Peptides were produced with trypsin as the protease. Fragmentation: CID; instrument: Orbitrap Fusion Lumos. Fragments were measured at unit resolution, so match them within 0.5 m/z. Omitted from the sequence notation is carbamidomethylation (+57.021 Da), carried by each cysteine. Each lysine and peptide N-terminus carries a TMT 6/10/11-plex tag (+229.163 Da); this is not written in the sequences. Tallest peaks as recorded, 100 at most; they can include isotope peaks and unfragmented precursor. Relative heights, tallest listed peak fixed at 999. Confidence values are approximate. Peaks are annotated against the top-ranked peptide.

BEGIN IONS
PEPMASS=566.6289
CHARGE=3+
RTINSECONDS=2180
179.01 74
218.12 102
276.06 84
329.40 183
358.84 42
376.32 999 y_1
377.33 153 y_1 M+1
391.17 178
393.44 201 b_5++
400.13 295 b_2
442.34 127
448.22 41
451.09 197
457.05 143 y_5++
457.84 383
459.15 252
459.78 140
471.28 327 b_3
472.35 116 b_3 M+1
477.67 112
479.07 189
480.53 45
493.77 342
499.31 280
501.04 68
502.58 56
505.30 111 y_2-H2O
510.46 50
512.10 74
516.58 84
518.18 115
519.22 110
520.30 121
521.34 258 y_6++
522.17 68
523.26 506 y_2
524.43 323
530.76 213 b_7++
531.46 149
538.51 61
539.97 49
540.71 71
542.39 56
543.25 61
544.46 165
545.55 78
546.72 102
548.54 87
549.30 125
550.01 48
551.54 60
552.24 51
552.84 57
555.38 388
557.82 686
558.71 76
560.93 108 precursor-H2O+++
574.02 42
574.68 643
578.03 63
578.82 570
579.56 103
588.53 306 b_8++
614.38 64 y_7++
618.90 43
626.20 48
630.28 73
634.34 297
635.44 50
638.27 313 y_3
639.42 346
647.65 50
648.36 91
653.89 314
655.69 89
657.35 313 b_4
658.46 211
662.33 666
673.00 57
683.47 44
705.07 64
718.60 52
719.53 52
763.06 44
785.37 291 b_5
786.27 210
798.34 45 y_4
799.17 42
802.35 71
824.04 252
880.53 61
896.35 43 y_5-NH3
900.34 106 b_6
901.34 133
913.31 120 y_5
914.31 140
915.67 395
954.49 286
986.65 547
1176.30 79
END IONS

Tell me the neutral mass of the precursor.
By the relation M = (m/z − 1.00728) × 3, M is 1696.865 Da.

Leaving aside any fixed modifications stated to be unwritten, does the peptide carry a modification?
Nope.

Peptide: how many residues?
It contains 10 residues.

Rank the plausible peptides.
{"GLAWQDCDFK": "almost certain, 99%"}